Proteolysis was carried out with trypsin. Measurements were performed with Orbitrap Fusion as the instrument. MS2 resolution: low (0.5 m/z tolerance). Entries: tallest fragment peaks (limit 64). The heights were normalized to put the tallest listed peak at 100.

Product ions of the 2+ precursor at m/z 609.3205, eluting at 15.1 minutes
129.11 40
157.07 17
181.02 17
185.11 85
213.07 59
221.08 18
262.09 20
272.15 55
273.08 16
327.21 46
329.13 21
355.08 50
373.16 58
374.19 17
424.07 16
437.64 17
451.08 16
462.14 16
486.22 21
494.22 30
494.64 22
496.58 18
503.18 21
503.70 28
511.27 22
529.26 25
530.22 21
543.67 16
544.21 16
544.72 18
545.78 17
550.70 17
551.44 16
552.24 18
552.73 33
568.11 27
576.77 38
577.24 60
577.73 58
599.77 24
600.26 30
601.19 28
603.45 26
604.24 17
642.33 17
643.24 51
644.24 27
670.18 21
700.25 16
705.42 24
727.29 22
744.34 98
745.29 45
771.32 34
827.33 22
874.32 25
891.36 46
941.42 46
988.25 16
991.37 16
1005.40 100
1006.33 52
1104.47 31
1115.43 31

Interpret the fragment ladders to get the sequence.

Precursor m/z = 609.3205, charge = 2+, neutral mass = 1216.626 Da.

Reading from the C-terminal end, the y series starts at water plus a proton (19.018):
y2 272.15: +253.13 = maybe P + R; order not shown
y3 373.16: +101.01 = T
y(n) 529.26: +156.10 = maybe R, or G + V; order not shown
y(n) 643.24: +113.98 = N
y(n) 744.34: +101.10 = T
y(n) 891.36: +147.02 = a mass that would fit F, or M(+15.99)
y(n) 1005.40: +114.04 = N
y(n) 1104.47: +99.07 = V
Subtracting the last y ion from MH+: 113.16 = L/I

With a proton (1.007) as the starting point, the b ladder from the N-terminus reads:
b2 213.07: +212.06 = maybe D + P, or L/I + V; order not shown
b3 327.21: +114.14 = N

These singly charged ions give only part of the sequence: LVN{147.02}TN{156.10}T{253.13}. L = Leu or Ile.

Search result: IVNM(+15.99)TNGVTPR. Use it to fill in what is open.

- M(+15.99): calculated 147.035, observed 147.02
- GV: calculated 156.090, observed 156.10
- PR: calculated 253.154, observed 253.13
Peptide mass: 1216.623 Da (calculated).

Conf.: 99%
Fragment assignments: 157.07 -> y_1-H2O; 185.11 -> a_2; 213.07 -> b_2; 272.15 -> y_2; 327.21 -> b_3; 373.16 -> y_3; 374.19 -> y_3 13C; 503.18 -> y_9 2+; 511.27 -> y_5-H2O; 529.26 -> y_5; 552.73 -> y_10 2+; 600.26 -> precursor-H2O 2+; 643.24 -> y_6; 644.24 -> y_6 13C; 727.29 -> y_7-NH3; 744.34 -> y_7; 745.29 -> y_7 13C; 827.33 -> b_8-H2O; 874.32 -> y_8-NH3; 891.36 -> y_8; 1005.40 -> y_9; 1006.33 -> y_9 13C; 1104.47 -> y_10